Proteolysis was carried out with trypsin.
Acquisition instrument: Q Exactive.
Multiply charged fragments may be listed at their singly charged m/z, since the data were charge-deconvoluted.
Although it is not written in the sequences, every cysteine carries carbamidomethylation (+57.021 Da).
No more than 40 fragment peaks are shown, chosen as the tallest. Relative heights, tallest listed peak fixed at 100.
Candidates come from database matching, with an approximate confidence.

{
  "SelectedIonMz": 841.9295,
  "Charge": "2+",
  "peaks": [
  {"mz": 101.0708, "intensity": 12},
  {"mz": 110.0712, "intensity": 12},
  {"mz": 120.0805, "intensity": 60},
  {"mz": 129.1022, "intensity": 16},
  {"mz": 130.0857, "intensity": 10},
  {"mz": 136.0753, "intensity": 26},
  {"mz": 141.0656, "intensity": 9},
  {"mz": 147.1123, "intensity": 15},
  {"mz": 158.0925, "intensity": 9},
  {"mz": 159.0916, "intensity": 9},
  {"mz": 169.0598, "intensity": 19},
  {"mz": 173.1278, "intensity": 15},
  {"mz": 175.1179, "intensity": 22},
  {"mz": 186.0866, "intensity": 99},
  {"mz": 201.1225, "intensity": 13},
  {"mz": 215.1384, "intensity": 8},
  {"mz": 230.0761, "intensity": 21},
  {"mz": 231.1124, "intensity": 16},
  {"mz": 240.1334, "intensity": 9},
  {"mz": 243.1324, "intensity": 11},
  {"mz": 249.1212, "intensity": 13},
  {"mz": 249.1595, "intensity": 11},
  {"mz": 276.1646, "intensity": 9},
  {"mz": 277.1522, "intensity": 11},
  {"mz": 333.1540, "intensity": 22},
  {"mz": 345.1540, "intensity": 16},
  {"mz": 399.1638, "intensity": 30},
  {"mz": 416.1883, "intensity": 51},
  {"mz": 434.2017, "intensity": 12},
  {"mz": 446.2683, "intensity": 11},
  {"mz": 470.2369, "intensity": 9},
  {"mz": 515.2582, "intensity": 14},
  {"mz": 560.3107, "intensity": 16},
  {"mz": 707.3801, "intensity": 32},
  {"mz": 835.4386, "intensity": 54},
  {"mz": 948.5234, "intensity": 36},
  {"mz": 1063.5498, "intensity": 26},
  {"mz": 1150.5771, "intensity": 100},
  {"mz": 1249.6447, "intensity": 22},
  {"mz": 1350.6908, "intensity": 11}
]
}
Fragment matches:
m/z 175.12: y1
m/z 276.16: y2
m/z 446.27: y4
m/z 560.31: y5
m/z 707.38: y6
m/z 835.44: y7
m/z 948.52: y8
m/z 1063.55: y9
m/z 1150.58: y10
m/z 1249.64: y11
m/z 1350.69: y12
m/z 186.09: b2
m/z 333.15: b3
m/z 434.20: b4
m/z 169.06: b2-NH3
m/z 416.19: b4-H2O
m/z 515.26: b5-H2O
m/z 158.09: a2
m/z 173.13: int TV-CO
m/z 201.12: int TV
m/z 215.14: int LT
m/z 231.11: int FT-H2O
m/z 249.12: int FT
m/z 101.07: immonium Q
m/z 120.08: immonium F
Call: ANFTVSDIQFNGLTR (secure)
Modified residues: none | Elemental formula: C74H115N21O24 | Calculated monoisotopic mass: 1681.8424 Da | Explained intensity: 76% | Bonds covered: 12 of 14 | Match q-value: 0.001 | Measured neutral mass: 1681.844 Da | Cleavage: one end was not made by the enzyme